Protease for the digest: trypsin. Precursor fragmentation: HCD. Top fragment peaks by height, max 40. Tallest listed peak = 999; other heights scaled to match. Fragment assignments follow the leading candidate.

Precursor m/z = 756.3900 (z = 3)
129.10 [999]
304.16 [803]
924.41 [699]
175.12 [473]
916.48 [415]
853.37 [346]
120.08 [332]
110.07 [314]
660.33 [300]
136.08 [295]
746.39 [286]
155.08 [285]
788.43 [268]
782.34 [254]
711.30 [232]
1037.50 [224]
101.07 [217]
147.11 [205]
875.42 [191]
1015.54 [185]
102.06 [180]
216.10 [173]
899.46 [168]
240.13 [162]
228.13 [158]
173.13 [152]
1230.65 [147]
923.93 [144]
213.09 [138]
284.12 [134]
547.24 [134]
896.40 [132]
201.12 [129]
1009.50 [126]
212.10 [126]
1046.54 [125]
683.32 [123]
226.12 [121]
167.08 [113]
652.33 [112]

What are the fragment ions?
y(1) at 175.12; y(2) at 304.16; y(4) at 547.24; y(5) at 660.33; y(6) at 788.43; y(7) at 916.48; y(8) at 1015.54; y(10) at 1230.65; b(6) at 711.30; b(7) at 782.34; b(8) at 853.37; b(9) at 924.41; b(10) at 1037.50; y(7)-NH3 at 899.46; a(10) at 1009.50; int TV-CO at 173.13; int TV at 201.12; int NT at 216.10; int LN at 228.13; Imm-Q at 101.07; Imm-E at 102.06

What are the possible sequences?
(-17.03)-QRQEGEAAALNTVQKLQDER
Confidence: 0.90

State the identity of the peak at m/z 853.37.
m/z 853.37 is identified as b(8), representing the first 8 residues (QRQEGEAA), charge 1+.

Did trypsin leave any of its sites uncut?
The missed-cleavage count is 2, with no cut after R2 and K15.

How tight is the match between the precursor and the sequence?
The m/z calculates to 756.3840, so the error is +7.9 ppm.